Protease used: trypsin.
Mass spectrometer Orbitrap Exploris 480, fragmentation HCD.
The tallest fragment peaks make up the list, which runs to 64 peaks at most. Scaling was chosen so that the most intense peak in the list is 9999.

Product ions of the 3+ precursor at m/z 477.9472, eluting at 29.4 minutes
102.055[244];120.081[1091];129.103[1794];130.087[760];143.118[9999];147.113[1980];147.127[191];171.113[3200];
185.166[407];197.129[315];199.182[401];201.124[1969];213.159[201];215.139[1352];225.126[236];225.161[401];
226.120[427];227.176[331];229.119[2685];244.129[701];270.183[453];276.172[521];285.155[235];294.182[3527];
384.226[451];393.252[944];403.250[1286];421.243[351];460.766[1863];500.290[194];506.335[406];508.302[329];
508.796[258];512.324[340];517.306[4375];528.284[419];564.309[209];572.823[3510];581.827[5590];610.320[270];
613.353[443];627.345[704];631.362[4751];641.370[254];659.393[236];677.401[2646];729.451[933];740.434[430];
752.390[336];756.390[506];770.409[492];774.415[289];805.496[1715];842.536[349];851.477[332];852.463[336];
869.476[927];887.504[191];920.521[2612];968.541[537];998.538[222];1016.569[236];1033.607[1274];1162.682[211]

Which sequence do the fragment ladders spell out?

Precursor m/z 477.9472, charge 3+, neutral mass 1430.820 Da.

Starting from water plus a proton (19.018), the y series reads from the C-terminus:
y1 147.113: +128.095 = K
y2 294.182: +147.069 = F
y3 393.252: +99.070 = V
y4 506.335: +113.083 = L/I
y6 677.401: +171.066 = possibly G + N (order not shown)
y7 805.496: +128.095 = K
y8 920.521: +115.025 = D
y9 1033.607: +113.086 = L/I
Whole peptide (MH+) minus the last y ion: 398.22 = an unread stretch

In the b series, reading runs from the N-terminus and begins at a proton (1.007):
b2 171.113: +170.106 = possibly A + V, or G + L/I (order not shown)
b3 270.183: +99.070 = V

b 270.183 plus y 1033.607 differs from the neutral mass plus two protons by 129.04 = E

Putting the steps together: [170.106]VELDK[171.066]LVFK. This is not a full sequence. L stands for leucine or isoleucine, which have the same mass.

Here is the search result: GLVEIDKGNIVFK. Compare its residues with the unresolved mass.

The gap of 170.106 is GL, calculated 170.106.
The gap of 171.066 is GN, calculated 171.064.
Its calculated mass is 1430.813 Da, and the precursor gives 1430.820.

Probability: 0.99
Fragment ions: 102.055 [imm E] | 120.081 [imm F] | 129.103 [y1-H2O] | 130.087 [y1-NH3] | 143.118 [a2] | 147.113 [y1] | 171.113 [b2] | 185.166 [internal LV-CO] | 197.129 [y3^2+] | 201.124 [internal VE-CO] | 213.159 [internal LV] | 229.119 [internal VE] | 244.129 [internal DK] | 270.183 [b3] | 276.172 [y2-H2O] | 285.155 [internal GNI] | 294.182 [y2] | 384.226 [internal GNIV] | 393.252 [y3] | 403.250 [y7^2+] | 421.243 [y11^3+] | 460.766 [y8^2+] | 506.335 [y4] | 508.302 [y9-H2O^2+] | 508.796 [y9-NH3^2+] | 517.306 [y9^2+] | 572.823 [y10-H2O^2+] | 581.827 [y10^2+] | 631.362 [y11^2+] | 677.401 [y6] | 805.496 [y7] | 920.521 [y8] | 1033.607 [y9]